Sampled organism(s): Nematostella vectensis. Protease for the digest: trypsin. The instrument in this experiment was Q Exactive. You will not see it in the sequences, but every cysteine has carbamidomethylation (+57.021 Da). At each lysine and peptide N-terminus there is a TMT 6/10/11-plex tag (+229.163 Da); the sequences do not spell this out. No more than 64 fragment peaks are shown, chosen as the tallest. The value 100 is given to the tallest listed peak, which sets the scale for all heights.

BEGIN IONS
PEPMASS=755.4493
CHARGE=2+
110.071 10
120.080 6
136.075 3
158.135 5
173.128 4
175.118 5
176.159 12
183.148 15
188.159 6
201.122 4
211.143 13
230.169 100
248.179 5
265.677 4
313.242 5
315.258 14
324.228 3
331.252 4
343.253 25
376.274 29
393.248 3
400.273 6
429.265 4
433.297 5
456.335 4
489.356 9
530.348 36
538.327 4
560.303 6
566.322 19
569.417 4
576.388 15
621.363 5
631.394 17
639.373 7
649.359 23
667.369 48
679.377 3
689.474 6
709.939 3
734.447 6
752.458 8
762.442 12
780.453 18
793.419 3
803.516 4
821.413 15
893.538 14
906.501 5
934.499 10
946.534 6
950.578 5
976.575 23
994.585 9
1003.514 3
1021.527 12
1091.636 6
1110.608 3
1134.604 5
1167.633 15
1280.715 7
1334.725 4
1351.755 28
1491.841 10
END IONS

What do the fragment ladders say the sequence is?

The neutral mass of the precursor (m/z 755.4493, 2+) is 1508.884 Da.

The y-ion series, read from the C-terminus, with a start of 19.018 (water plus a proton):
y1 376.274: +357.256 = K(+229.16)
y2 489.356: +113.082 = L/I
y3 576.388: +87.032 = S
y4 689.474: +113.086 = L/I
y5 803.516: +114.042 = N
y6 950.578: +147.062 = F
y7 1110.608: +160.030 = C(+57.02)
y8 1167.633: +57.025 = G
Whole peptide (MH+) minus the last y ion: 342.26 = L/I with the terminal +229.16

The b series is read from the N-terminus and starts from a proton (1.007):
b1 343.253: +342.246 = L/I with the terminal +229.16
b2 400.273: +57.020 = G
b3 560.303: +160.030 = C(+57.02)
b5 821.413: +261.110 = perhaps F + N (order unknown)
b6 934.499: +113.086 = L/I
b7 1021.527: +87.028 = S
b8 1134.604: +113.077 = L/I
Going from the last b ion to the whole peptide (MH+ minus water): 357.28 = K(+229.16)

The spectrum matches LGCFNLSLK, whose calculated mass is 1508.879 Da. Telling L from I takes more than these masses.

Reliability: 0.99
Fragment assignments:
376.27 → y1
489.36 → y2
576.39 → y3
689.47 → y4
803.52 → y5
950.58 → y6
1110.61 → y7
1167.63 → y8
343.25 → b1
400.27 → b2
560.30 → b3
821.41 → b5
934.50 → b6
1021.53 → b7
1134.60 → b8
1003.51 → b7-H2O
315.26 → a1
793.42 → a5
906.50 → a6
120.08 → immonium F
230.17 → whole tag